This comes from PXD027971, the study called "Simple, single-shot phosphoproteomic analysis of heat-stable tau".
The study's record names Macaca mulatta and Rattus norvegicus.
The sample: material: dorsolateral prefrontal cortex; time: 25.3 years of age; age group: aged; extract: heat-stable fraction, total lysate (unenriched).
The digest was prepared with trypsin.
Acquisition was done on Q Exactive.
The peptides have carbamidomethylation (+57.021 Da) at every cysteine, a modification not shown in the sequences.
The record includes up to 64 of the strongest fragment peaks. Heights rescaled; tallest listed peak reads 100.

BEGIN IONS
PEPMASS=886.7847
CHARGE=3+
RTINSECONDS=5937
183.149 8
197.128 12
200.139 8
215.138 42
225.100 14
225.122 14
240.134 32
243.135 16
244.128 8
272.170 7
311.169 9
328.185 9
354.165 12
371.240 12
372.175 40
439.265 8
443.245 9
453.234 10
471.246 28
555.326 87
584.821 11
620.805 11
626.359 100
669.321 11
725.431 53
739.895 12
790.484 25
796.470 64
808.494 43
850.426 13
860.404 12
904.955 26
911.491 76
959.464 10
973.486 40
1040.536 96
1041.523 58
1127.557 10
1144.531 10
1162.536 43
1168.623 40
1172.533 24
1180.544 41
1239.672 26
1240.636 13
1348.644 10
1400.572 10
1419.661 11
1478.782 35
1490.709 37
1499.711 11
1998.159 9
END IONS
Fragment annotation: PV internal = 197.128; AK internal = 200.139; a2 = 215.138; b2-18 = 225.122; APA internal = 240.134; b2 = 243.135; APAA internal = 311.169; b3-18 = 354.165; y3 = 371.240; b3 = 372.175; PAAAK internal = 439.265; a4 = 443.245; b4-18 = 453.234; b4 = 471.246; y5 = 555.326; y11(2+) = 584.821; y6 = 626.359; y7 = 725.431; y15(2+) = 739.895; y8 = 796.470; b7 = 850.426; y19(2+) = 904.955; y9 = 911.491; y20(2+) = 973.486; y10 = 1040.536; b11-18 = 1162.536; y11 = 1168.623; b11 = 1180.544; y12 = 1239.672; b13 = 1348.644; b14 = 1419.661; y15 = 1478.782; b15 = 1490.709
Matches: {"EIEVLEHGDSAPAAAKEN[Deamidated]AVAPSPVR": "firm"}
PTMs: deamidation on N18; Chemical formula: C114H184N32O41; Monoisotopic mass: 2657.3297 Da; Explained intensity: 78%; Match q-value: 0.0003; Taxon: Macaca mulatta; Order taken from the database: E1-I2, L5-E6, G8-A11, P12-A13, P22-S23, P24-R26